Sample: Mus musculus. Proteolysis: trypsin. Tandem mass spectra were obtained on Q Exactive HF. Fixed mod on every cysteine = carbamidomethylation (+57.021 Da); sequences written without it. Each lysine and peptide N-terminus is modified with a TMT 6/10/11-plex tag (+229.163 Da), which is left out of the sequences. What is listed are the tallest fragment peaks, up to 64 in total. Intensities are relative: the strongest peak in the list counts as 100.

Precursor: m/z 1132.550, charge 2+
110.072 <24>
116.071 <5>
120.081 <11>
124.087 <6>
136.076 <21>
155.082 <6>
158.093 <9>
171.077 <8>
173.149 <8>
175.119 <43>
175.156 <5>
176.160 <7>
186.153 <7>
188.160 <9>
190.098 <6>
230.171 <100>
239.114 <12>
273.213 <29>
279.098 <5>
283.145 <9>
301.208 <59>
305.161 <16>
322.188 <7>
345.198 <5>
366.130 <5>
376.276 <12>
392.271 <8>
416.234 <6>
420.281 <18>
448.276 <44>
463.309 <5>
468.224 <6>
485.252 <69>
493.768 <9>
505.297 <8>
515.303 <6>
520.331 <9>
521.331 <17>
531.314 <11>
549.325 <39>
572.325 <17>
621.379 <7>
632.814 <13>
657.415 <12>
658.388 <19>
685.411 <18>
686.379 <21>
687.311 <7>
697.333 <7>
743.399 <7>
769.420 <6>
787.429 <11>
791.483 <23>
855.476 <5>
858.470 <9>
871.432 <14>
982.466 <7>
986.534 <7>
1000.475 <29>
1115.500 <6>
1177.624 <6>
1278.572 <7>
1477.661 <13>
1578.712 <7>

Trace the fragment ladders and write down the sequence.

Charge 2+ and m/z 1132.550 put the neutral mass of the precursor at 2263.085 Da.

The y series goes from the C-terminus, and its starting value is water plus a proton (19.018):
y1 175.119: +156.101 = R
y2 322.188: +147.069 = F
y3 485.252: +163.064 = Y
y5 687.311: +202.059 = possibly A + M, or D + S (order not shown)
y7 871.432: +184.121 = possibly A + L/I (order not shown)
y8 1000.475: +129.043 = E
y9 1115.500: +115.025 = D
y10 1278.572: +163.072 = Y
y12 1477.661: +199.089 = possibly A + Q (order not shown)
y13 1578.712: +101.051 = T
Delta (MH+ - last y): 685.38 = a gap, left open

With a proton (1.007) as the starting point, the b ladder from the N-terminus reads:
b1 301.208: +300.201 = A with the terminal +229.16
b2 448.276: +147.068 = F
b3 549.325: +101.049 = T
b4 686.379: +137.054 = H
b5 787.429: +101.050 = T
b6 858.470: +71.041 = A
b7 986.534: +128.064 = Q

Putting the steps together: AFTHTAQYDE<gap 184.121><gap 202.059>YFR. This is not a full sequence.

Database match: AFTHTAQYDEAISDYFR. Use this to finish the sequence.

AI weighs 184.121, for the gap of 184.121.
SD weighs 202.059, for the gap of 202.059.
Total: 2263.075 Da calculated, 2263.085 Da from the precursor.

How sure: 99%
Peaks accounted for: y1 175.119, y2 322.188, y3 485.252, y5 687.311, y7 871.432, y8 1000.475, y9 1115.500, y10 1278.572, y12 1477.661, y13 1578.712, b1 301.208, b2 448.276, b3 549.325, b4 686.379, b5 787.429, b6 858.470, b7 986.534, b9(2+) 632.814, b10(2+) 697.333, y1-17 158.093, y2-17 305.161, y3-17 468.224, y8-18 982.466, b3-18 531.314, b5-18 769.420, a1 273.213, a2 420.281, a3 521.331, a4 658.388, int TH 239.114, int YD 279.098, int SDY 366.130, immonium H 110.072, immonium F 120.081, immonium Y 136.076, whole tag 230.171